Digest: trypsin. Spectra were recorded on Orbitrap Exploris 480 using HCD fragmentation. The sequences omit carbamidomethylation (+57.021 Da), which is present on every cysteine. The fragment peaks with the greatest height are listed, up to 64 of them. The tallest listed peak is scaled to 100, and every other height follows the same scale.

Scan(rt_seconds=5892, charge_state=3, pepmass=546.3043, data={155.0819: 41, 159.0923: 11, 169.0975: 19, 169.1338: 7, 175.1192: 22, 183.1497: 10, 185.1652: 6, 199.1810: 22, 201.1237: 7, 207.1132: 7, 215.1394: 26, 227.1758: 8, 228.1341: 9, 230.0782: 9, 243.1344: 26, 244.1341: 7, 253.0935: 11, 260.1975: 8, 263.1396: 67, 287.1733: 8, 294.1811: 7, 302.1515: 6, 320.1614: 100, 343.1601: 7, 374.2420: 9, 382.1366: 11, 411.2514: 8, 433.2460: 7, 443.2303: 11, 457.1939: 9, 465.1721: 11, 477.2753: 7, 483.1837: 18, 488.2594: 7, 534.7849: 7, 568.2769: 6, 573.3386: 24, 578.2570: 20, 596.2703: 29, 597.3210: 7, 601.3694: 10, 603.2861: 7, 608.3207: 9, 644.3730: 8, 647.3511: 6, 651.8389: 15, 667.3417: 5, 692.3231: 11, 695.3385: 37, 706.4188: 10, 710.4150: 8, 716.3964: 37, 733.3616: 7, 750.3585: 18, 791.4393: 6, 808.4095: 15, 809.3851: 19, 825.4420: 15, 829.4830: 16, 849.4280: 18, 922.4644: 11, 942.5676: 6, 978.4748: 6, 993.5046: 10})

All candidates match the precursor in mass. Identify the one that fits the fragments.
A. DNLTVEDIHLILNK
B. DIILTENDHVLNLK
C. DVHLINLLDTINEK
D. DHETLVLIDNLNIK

D, i.e. DHETLVLIDNLNIK. Matched b and y fragment ions: 3 for A, 2 for B, 0 for C and 11 for D.

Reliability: very strong, 99%
Peak labels:
716.3964: y6
695.3385: b6
596.2703: b5
578.2570: b5-H2O
483.1837: b4
829.4830: y7
382.1366: b3
465.1721: b4-H2O
253.0935: b2
601.3694: y5
374.2420: y3
260.1975: y2
343.1601: int(IDN)
568.2769: a5
942.5676: y8
667.3417: a6